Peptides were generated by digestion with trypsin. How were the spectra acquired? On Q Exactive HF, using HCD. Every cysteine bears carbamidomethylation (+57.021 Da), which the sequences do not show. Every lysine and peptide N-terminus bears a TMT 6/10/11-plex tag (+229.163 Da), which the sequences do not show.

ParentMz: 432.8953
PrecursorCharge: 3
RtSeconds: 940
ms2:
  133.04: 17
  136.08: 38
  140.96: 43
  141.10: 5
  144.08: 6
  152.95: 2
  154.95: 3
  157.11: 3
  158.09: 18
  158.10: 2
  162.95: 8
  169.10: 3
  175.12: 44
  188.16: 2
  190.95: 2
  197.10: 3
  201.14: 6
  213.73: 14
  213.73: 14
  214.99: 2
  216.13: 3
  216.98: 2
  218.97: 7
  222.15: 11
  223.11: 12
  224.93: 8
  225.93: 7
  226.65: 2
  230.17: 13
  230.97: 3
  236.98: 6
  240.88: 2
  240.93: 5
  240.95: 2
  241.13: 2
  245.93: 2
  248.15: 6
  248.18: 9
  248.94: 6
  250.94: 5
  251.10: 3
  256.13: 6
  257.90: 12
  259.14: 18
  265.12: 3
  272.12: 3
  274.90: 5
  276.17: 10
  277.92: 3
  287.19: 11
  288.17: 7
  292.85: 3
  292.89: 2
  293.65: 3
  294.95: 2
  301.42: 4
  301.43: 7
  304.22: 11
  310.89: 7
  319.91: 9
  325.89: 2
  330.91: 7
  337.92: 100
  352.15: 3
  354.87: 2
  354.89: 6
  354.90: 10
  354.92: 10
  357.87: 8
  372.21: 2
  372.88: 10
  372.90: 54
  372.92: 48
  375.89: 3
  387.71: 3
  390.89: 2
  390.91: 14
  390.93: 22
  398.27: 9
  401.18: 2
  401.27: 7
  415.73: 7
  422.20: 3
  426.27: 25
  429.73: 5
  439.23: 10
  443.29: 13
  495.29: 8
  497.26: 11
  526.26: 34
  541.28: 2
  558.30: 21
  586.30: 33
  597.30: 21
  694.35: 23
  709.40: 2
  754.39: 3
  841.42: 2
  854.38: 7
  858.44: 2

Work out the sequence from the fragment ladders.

The precursor's neutral mass is 1295.664 Da, given m/z 432.8953 and charge 3+.

y ions read from the C-terminal end; the starting point is water plus a proton (19.018):
y1 175.12: +156.10 = R
y2 276.17: +101.05 = T
y3 439.23: +163.06 = Y
y4 526.26: +87.03 = S
y5 597.30: +71.04 = A
y6 694.35: +97.05 = P
y7 854.38: +160.03 = C(+57.02)
MH+ minus the last y ion: 442.29 = possibly G + R, or N + V, after taking off the terminal +229.16 (order not shown)

Reading the b ions from the N-terminus, with a proton (1.007) as the start:
b1 287.19: +286.18 = G with the terminal +229.16
b2 443.29: +156.10 = R
b? 858.44: +415.15 = unidentified residues
Gap between the last b ion and the whole peptide (MH+, less water): 420.22 = unidentified residues

The peptide comes out as GRCPASYTR, calculated mass 1295.661 Da.

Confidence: 0.99
Labelled peaks: 133.04 immonium C(cam), 136.08 immonium Y, 157.11 y1-H2O, 158.09 y1-NH3, 175.12 y1, 222.15 b2++, 230.17 intact tag, 256.13 int PAS, 259.14 y2-NH3, 276.17 y2, 287.19 b1, 293.65 b3-NH3++, 352.15 int SYT, 422.20 y3-NH3, 426.27 b2-NH3, 429.73 b6++, 439.23 y3, 443.29 b2, 526.26 y4, 586.30 b3-NH3, 597.30 y5, 694.35 y6, 754.39 b5-NH3, 841.42 b6-NH3, 854.38 y7, 858.44 b6